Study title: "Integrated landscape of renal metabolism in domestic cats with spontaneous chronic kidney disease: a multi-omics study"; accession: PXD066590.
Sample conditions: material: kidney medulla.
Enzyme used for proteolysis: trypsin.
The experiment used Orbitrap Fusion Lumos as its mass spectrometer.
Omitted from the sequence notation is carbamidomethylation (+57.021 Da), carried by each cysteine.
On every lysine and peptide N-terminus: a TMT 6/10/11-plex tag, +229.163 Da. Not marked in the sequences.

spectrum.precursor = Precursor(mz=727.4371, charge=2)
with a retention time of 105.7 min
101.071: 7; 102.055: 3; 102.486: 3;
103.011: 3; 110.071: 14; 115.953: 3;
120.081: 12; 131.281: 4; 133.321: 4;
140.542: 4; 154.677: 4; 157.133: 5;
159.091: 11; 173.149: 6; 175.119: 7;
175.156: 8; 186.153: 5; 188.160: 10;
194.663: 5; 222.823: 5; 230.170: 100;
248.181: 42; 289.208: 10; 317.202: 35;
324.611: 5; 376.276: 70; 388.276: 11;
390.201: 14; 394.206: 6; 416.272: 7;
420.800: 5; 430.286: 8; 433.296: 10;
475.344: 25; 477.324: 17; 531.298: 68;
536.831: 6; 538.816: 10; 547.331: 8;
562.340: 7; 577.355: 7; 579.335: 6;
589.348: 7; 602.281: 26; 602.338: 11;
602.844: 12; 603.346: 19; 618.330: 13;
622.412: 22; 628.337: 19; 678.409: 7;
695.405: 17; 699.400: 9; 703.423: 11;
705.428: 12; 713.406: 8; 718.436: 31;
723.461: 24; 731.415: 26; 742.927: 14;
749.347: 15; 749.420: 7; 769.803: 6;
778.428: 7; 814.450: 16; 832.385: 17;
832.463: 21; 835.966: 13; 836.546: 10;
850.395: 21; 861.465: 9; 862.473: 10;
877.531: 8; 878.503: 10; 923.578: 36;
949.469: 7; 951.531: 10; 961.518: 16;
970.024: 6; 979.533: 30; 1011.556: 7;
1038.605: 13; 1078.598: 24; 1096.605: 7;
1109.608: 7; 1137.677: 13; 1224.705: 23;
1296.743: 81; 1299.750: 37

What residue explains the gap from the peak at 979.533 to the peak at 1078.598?
Difference 99.065, in line with valine (V) (residue mass 99.068).

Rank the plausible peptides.
SVDSLTFVK
Probability correct: 99%
Could also be: none found

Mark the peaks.
376.276 (y1 +K); 475.344 (y2 +V); 622.412 (y3 +F); 723.461 (y4 +T); 836.546 (y5 +L); 923.578 (y6 +S); 1038.605 (y7 +D); 1137.677 (y8 +V); 317.202 (b1 +S); 416.272 (b2 +V); 531.298 (b3 +D); 618.330 (b4 +S); 731.415 (b5 +L); 832.463 (b6 +T); 979.533 (b7 +F); 1078.598 (b8 +V); 713.406 (b5-H2O); 814.450 (b6-H2O); 961.518 (b7-H2O); 289.208 (a1); 388.276 (a2); 703.423 (a5); 951.531 (a7); 718.436 (prec-H2O^2); 120.081 (Imm-F); 230.170 (cleaved tag)

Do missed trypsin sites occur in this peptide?
Zero.